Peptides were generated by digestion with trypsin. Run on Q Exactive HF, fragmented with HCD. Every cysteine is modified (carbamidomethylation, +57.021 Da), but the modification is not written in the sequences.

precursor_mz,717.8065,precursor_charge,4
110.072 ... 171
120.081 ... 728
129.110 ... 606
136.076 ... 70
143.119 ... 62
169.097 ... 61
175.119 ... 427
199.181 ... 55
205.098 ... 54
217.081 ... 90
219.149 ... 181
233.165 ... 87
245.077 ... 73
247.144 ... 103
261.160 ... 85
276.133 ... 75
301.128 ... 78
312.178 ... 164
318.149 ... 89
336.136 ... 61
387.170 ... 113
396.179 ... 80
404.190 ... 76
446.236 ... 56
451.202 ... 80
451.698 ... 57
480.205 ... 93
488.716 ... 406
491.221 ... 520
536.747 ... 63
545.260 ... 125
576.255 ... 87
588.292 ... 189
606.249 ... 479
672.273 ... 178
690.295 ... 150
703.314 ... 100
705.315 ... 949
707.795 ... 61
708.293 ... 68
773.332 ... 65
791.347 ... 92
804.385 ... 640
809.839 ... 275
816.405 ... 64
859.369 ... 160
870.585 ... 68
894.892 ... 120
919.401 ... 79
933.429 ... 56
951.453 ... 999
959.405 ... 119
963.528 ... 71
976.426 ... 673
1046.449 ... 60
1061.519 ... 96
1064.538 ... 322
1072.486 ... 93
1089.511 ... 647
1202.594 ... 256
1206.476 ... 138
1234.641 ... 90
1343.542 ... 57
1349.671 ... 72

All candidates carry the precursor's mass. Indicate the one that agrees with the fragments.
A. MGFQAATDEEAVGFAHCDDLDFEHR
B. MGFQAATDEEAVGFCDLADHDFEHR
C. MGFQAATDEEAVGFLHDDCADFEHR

MGFQAATDEEAVGFAHCDDLDFEHR, labeled A. Totals of matched b and y ions: 15 for A, 10 for B and 10 for C.

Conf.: 99%
Identified fragments: 120.081 -> Imm-F | 175.119 -> y1 | 809.839 -> y13^2 | 588.292 -> y4 | 672.273 -> y10^2 | 110.072 -> Imm-H | 312.178 -> y2 | 859.369 -> y14^2 | 690.295 -> b7-NH3 | 1206.476 -> y9 | 894.892 -> y15^2 | 959.405 -> y16^2 | 703.314 -> y5 | 404.190 -> internal-GFQA | 276.133 -> internal-GFA | 708.293 -> y11^2 isotope | 816.405 -> y6 | 336.136 -> b3 | 707.795 -> y11^2 | 1046.449 -> y8 | 1343.542 -> y10